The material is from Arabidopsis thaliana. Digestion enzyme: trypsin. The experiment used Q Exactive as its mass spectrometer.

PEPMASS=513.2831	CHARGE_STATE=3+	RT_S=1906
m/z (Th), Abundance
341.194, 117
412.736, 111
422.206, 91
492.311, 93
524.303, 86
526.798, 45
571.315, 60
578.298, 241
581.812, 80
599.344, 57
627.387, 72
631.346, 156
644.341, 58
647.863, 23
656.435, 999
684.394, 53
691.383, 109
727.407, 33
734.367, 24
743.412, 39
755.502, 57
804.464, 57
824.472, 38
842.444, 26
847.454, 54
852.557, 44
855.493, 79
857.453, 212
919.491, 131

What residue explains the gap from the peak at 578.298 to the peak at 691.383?
The interval measures 113.085 and matches leucine or isoleucine (L/I), residue mass 113.084.

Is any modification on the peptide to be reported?
The answer is yes: oxidation on M11.

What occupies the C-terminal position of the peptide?
K, that is, lysine.

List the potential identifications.
YIVDKDLLGVM[+15.9949]QK
Confidence: 99%
Could also be: n/a

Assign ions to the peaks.
422.206 (y3), 524.303 (y9++), 578.298 (y5), 581.812 (y10++), 599.344 (y11-CH4SO++), 627.387 (y6-CH4SO), 631.346 (y11++), 691.383 (y6), 734.367 (b6), 804.464 (y7), 847.454 (b7), 855.493 (y8-CH4SO), 919.491 (y8)

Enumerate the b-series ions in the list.
b6 and b7.

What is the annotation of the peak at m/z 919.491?
The ion y8 gives the peak at m/z 919.491; it corresponds to the last 8 residues (DLLGVMQK), charge 1+.